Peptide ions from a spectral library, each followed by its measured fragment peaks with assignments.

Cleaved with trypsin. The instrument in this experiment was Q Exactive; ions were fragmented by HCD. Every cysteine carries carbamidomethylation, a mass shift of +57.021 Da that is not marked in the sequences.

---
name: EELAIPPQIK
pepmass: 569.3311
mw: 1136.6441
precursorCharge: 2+
mass_to_charge: [183.1494, 185.0923, 185.1281, 187.1440, 192.1022, 193.1082, 195.0769, 197.1288, 201.1057, 201.1234, 211.1444, 213.0863, 215.1395, 225.1238, 226.1191, 231.0978, 241.0825, 243.1342, 246.1280, 249.0974, 249.1238, 249.1603, 251.1510, 259.0930, 260.1969, 261.1574, 267.1093, 269.1057, 274.1241, 288.2026, 291.6843, 323.1720, 326.1737, 339.2039, 344.1583, 354.1670, 357.2138, 361.1832, 370.2479, 371.2315, 372.1768, 380.1931, 388.2553, 408.2608, 425.2050, 436.2567, 454.2665, 472.2166, 485.3084, 489.2418, 560.2791, 564.3499, 582.3619, 594.2689, 622.2654, 673.3593, 674.3708, 695.4421, 708.3602, 709.3770, 753.3090, 766.4835, 824.3439, 893.3755]
i: [4, 4, 6, 9, 3, 3, 4, 3, 2, 4, 3, 6, 7, 3, 13, 15, 11, 4, 10, 3, 15, 3, 3, 22, 6, 2, 4, 3, 3, 2, 2, 16, 15, 5, 2, 32, 2, 9, 5, 5, 9, 3, 3, 10, 5, 13, 13, 5, 25, 11, 25, 9, 100, 6, 12, 3, 2, 5, 3, 2, 4, 5, 5, 3]
ion: ["internal IP-CO", null, "internal LA", null, null, null, null, null, null, null, "internal IP", null, "internal EL-CO", "internal EL-H2O", "internal PQ", "a2", "b2-H2O", "internal EL", null, null, null, null, null, "b2", "y2", null, null, null, null, null, "y5^2+", "internal PPQ", null, "internal PQI", null, "b3-H2O", null, null, "y3-H2O", "y3-NH3", "b3", null, "y3", null, "b4-H2O", "internal IPPQ", null, null, "y4", null, null, null, "y5", null, null, null, null, "y6", null, null, null, "y7", null, null]
Reliability: confident